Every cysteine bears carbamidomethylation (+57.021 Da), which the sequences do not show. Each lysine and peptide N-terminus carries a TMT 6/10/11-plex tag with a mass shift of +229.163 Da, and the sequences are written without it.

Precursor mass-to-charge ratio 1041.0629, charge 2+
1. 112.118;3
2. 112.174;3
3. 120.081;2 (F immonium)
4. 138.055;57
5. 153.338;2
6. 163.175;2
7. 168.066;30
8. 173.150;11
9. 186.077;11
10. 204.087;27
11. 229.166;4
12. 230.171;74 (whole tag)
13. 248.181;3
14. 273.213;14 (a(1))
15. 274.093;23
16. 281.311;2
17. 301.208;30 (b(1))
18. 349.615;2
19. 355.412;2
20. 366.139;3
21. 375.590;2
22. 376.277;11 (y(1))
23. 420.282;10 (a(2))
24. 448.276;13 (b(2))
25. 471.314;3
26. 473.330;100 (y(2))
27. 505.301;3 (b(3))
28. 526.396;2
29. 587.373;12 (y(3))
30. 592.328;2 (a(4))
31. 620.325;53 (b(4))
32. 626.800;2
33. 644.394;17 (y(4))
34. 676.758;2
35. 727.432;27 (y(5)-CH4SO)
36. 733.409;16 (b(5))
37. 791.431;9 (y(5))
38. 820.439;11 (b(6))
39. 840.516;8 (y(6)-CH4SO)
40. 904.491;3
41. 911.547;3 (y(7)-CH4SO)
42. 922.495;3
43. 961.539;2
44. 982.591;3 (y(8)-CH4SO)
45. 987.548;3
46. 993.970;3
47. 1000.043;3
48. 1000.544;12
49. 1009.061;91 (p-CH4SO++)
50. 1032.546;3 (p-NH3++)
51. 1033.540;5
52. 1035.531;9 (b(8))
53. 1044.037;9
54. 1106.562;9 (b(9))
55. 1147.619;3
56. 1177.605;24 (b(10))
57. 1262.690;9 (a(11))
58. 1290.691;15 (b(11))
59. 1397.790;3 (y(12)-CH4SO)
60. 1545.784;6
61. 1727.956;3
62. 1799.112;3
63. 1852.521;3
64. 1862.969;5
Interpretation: AFGDLSTNAAIM(+15.99)GNPK
Confidence in the match: very strong
Could also be: -
Mods: oxidation on M12 | Molecular formula: C85[13C]8H151N21[15N]2O28S | Theoretical neutral mass: 2080.1029 Da | Protein match: Hemoglobin subunit epsilon 1 (HBE1, A0A669B8U4) | Measured neutral mass: 2080.111 Da

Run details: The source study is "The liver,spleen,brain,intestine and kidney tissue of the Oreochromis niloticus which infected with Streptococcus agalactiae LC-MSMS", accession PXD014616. The sample was taken from Oreochromis niloticus niloticus. Experimental condition: fraction: 5. Proteins were subjected to digestion with trypsin. Fragmentation was carried out by HCD, with Q Exactive as the instrument.